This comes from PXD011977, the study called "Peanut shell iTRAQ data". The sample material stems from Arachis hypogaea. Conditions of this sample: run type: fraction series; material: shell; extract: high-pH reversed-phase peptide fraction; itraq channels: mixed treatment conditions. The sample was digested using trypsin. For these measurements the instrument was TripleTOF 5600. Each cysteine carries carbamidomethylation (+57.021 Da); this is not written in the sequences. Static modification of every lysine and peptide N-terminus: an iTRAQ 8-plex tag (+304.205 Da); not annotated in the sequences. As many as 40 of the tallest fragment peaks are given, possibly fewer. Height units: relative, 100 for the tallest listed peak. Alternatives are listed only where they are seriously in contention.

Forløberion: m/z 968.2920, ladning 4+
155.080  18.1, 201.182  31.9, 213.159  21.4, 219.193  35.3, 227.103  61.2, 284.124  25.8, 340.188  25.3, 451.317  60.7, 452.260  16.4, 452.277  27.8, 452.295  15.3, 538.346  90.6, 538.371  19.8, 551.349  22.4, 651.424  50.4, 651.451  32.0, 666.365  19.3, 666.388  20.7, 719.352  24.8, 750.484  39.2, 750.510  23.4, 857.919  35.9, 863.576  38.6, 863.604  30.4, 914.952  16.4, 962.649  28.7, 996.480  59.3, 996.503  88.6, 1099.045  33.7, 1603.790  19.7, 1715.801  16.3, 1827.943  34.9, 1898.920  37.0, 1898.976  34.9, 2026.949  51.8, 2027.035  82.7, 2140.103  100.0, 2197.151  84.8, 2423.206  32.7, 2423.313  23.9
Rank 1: FVDNTDPAGIDHQIAQLGPELASTLVIVISK
Certainty: 0.99
Monoisotopic mass: 3869.1400 Da; Mass error: -0.3 ppm; Share of listed intensity explained: 69%; Bond coverage: 18 of 30; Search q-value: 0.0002; Residues the ladder does not order: N4-D6, P7-Q13, P19-E20, L21-T24
Peak assignments:
155.080  18.1 = internal GP, 201.182  31.9 = unassigned, 213.159  21.4 = internal LV, 219.193  35.3 = unassigned, 227.103  61.2 = internal PE, 284.124  25.8 = internal DPA, 340.188  25.3 = internal PEL, 451.317  60.7 = y1+, 452.260  16.4 = unassigned, 452.277  27.8 = b1+, 452.295  15.3 = unassigned, 538.346  90.6 = y2+, 538.371  19.8 = y7++, 551.349  22.4 = b2+, 651.424  50.4 = y3+, 651.451  32.0 = unassigned, 666.365  19.3 = b3+, 666.388  20.7 = unassigned, 719.352  24.8 = unassigned, 750.484  39.2 = unassigned, 750.510  23.4 = y4+, 857.919  35.9 = b13++, 863.576  38.6 = y5+, 863.604  30.4 = unassigned, 914.952  16.4 = unassigned, 962.649  28.7 = y6+, 996.480  59.3 = unassigned, 996.503  88.6 = b6+, 1099.045  33.7 = b18++, 1603.790  19.7 = unassigned, 1715.801  16.3 = unassigned, 1827.943  34.9 = b14+, 1898.920  37.0 = unassigned, 1898.976  34.9 = b15+, 2026.949  51.8 = unassigned, 2027.035  82.7 = b16+, 2140.103  100.0 = b17+, 2197.151  84.8 = b18+, 2423.206  32.7 = b20+, 2423.313  23.9 = unassigned